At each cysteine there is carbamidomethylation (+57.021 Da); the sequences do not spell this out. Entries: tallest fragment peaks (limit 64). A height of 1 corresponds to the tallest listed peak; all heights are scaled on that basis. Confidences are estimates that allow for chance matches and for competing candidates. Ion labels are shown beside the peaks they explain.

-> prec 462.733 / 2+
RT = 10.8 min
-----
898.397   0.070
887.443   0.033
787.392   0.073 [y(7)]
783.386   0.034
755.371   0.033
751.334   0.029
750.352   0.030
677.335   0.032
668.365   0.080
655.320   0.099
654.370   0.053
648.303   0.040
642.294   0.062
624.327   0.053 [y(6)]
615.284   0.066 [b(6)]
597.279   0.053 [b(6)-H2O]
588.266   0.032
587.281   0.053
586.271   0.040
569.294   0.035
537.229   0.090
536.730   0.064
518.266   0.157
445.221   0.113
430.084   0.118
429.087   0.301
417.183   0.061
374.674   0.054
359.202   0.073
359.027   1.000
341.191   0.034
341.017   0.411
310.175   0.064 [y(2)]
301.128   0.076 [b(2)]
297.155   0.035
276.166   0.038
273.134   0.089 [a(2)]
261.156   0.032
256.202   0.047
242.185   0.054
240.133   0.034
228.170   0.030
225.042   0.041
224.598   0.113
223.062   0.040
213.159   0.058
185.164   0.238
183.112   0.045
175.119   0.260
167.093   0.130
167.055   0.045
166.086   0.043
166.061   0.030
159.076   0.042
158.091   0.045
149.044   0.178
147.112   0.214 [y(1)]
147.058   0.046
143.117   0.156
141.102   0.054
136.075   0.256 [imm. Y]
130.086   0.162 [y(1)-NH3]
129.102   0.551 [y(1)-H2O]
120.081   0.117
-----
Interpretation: HYGVSAYK (prob. 95%)
Elemental formula: C43H61N11O12; Backbone bonds with an ion: 4 of 7; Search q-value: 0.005; Measured neutral mass: 923.451 Da

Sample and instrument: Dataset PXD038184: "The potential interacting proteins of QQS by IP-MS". This one is from Arabidopsis thaliana. Recorded for this sample: material: anthers; time: flower stage 12-15; extract: immunoprecipitate. The enzyme used for digestion was trypsin. Tandem mass spectra were obtained on LTQ by means of HCD fragmentation.